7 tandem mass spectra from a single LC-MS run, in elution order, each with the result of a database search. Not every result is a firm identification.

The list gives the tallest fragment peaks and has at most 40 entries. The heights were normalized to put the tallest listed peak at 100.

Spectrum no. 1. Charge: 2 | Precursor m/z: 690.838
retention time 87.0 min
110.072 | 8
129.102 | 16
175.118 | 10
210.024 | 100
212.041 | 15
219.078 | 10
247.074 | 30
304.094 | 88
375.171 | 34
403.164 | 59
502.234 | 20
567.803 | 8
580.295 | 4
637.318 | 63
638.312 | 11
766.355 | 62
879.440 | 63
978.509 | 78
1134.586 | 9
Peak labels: 175.118 -> y1, 580.295 -> y5, 637.318 -> y6, 766.355 -> y7, 879.440 -> y8, 978.509 -> y9, 1134.586 -> y11, 567.803 -> y11++, 247.074 -> b2, 304.094 -> b3, 403.164 -> b4, 502.234 -> b5, 375.171 -> y7-NH3++, 219.078 -> a2, 110.072 -> immonium H
Candidates:
- DMGVVIEGPNHGR (0.99)
Formula: C57H93N19O19S

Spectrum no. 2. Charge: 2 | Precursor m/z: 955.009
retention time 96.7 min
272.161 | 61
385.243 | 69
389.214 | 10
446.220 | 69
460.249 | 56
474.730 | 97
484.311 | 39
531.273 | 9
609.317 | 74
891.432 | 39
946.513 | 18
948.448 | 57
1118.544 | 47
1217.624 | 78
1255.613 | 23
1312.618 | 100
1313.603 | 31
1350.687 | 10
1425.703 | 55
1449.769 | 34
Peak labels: 389.214 -> y3, 460.249 -> y4, 1118.544 -> y12, 1255.613 -> y13, 1312.618 -> y14, 1425.703 -> y15, 272.161 -> b3, 385.243 -> b4, 484.311 -> b5, 1350.687 -> b15, 1449.769 -> b16
Candidates:
- TAVLVLGHADSSGAAVANQK (0.80)
- TAVLVLGHADSSGVAAANQK (0.10)
More than one sequence is compatible with the scan.

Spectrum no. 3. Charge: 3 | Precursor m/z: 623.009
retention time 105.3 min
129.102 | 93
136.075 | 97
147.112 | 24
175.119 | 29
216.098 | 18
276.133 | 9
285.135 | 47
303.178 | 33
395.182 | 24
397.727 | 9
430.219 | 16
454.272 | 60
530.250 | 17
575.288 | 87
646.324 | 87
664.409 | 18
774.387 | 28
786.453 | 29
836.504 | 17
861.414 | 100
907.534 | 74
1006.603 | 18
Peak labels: 175.119 -> y1, 303.178 -> y2, 575.288 -> y5, 646.324 -> y6, 774.387 -> y7, 861.414 -> y8, 836.504 -> b7, 907.534 -> b8, 454.272 -> b8++, 1006.603 -> b9, 216.098 -> int(SQ)
Candidates:
- VQRLPIEAVSQASANQR (0.99)
Formula: C78H135N27O26

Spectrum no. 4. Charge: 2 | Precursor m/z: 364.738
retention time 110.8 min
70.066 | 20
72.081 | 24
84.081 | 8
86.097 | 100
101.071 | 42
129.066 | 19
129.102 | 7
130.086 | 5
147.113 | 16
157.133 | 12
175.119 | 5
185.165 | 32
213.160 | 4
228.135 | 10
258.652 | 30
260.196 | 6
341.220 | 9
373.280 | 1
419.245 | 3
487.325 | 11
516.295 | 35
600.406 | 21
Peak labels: 147.113 -> y1, 260.196 -> y2, 373.280 -> y3, 487.325 -> y4, 600.406 -> y5, 129.066 -> b2, 129.102 -> y1-H2O, 130.086 -> y1-NH3, 101.071 -> a2, 228.135 -> int(LN), 341.220 -> int(LNL), 84.081 -> immonium K-NH3, 86.097 -> immonium L/I
Candidates:
- GALNLLK (0.99)
Formula: C33H61N9O9

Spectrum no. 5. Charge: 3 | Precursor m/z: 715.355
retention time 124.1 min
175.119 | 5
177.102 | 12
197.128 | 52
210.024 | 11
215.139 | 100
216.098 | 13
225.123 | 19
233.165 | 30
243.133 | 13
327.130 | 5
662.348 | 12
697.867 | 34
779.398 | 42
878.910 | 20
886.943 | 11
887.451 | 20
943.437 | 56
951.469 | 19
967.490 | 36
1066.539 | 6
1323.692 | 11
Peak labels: 967.490 -> y8, 1066.539 -> y9, 1323.692 -> y12, 662.348 -> y12++, 697.867 -> y13++, 779.398 -> y14++, 886.943 -> y16++, 951.469 -> y17++, 243.133 -> b2, 225.123 -> b2-H2O, 215.139 -> a2, 216.098 -> int(SQ), 887.451 -> y16++ isotope
Candidates:
- EIESQYASGLVTQGEKYNK (0.90)
Formula: C93H146N24O34

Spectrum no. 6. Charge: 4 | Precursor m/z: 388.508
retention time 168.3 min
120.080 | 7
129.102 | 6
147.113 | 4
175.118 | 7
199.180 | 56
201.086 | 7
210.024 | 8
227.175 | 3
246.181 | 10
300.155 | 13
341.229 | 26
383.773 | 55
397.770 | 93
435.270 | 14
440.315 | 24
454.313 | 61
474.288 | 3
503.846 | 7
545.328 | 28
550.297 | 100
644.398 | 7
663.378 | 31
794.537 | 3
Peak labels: 147.113 -> y1, 246.181 -> y2, 474.288 -> y4, 545.328 -> y5, 644.398 -> y6, 341.229 -> b6++, 794.537 -> b7, 397.770 -> b7++, 454.313 -> b8++, 503.846 -> b9++, 129.102 -> y1-H2O, 199.180 -> int(LI-CO), 201.086 -> int(AE), 227.175 -> int(LI), 300.155 -> int(VAE)
Candidates:
- RRVVLGLIVAEVVK (0.99)
Formula: C71H131N21O17

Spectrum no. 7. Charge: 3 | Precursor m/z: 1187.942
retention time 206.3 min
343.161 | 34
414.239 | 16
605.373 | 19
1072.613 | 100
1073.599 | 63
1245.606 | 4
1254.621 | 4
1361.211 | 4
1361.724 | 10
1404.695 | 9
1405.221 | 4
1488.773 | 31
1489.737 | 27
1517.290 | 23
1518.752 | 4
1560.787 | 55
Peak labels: 605.373 -> y5, 1072.613 -> y10, 1361.211 -> y25++, 1488.773 -> y28++, 1517.290 -> y29++, 1560.787 -> y30++, 343.161 -> b3, 1245.606 -> b24++, 1361.724 -> y25++ isotope
Candidates:
- LDNVSGPASTLMAC[Carbamidomethyl]PDGKKTEAFVPVVGDGFLLR (0.60)

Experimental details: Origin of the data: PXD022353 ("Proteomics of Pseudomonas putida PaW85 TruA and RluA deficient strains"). Species: Pseudomonas putida KT2440. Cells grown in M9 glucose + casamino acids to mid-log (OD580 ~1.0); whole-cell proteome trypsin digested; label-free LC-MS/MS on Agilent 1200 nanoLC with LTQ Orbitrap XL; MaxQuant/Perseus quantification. Experimental condition: strain: PaW85 (KT2440 isogenic); material: whole cells; genotype: truA deletion; medium: M9 glucose + casamino acids; time: mid-log phase. The sample was digested using trypsin. Spectra from LTQ Orbitrap XL.